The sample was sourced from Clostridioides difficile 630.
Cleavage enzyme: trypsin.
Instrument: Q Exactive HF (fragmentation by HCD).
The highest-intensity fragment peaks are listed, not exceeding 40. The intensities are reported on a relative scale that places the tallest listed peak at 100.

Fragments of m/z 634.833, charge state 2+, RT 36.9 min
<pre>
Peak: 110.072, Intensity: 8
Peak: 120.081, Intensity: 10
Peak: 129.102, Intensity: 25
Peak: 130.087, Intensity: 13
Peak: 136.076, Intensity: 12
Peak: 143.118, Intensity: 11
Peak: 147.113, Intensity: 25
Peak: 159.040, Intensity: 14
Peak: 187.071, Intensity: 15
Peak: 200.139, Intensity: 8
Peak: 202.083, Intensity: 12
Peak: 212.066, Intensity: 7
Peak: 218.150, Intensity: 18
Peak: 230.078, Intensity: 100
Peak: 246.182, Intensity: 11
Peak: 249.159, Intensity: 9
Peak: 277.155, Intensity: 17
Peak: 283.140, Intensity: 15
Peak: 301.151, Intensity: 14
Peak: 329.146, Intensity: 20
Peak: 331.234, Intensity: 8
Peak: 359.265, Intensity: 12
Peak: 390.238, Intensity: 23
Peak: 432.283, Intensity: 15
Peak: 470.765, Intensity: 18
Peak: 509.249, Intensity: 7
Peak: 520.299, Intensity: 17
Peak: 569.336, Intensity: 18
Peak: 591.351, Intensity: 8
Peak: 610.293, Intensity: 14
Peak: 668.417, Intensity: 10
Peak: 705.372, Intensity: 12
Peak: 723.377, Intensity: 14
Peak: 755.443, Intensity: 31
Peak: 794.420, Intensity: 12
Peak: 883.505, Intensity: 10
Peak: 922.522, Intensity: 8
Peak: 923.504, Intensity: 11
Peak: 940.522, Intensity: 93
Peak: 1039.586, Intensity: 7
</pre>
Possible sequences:
1. (carb)-DAVGQSVHTIAK - fairly confident, 90%
Modifications: carbamylation on the N-terminus; Elemental formula: C53H89N17O19; Cleavages seen: 10 of 11; From protein: Succinate-semialdehyde dehydrogenase (NAD(P)+) (sucD, Q185L7); Residues: 301-312; Neutral mass: 1267.651 Da; Residues whose order the peaks leave open: V7-H8
Fragment ions: {"imm H": 110.07, "y1-H2O": 129.10, "y1-NH3": 130.09, "y1": 147.11, "b1": 159.04, "y2-H2O": 200.14, "a2": 202.08, "b2-H2O": 212.07, "y2": 218.15, "b2": 230.08, "a3": 301.15, "b3": 329.15, "y3": 331.23, "y4": 432.28, "y9^2+": 470.77, "y10^2+": 520.30, "y6": 668.42, "y7": 755.44, "y8": 883.51, "y9-NH3": 923.50, "y9": 940.52, "y10": 1039.59}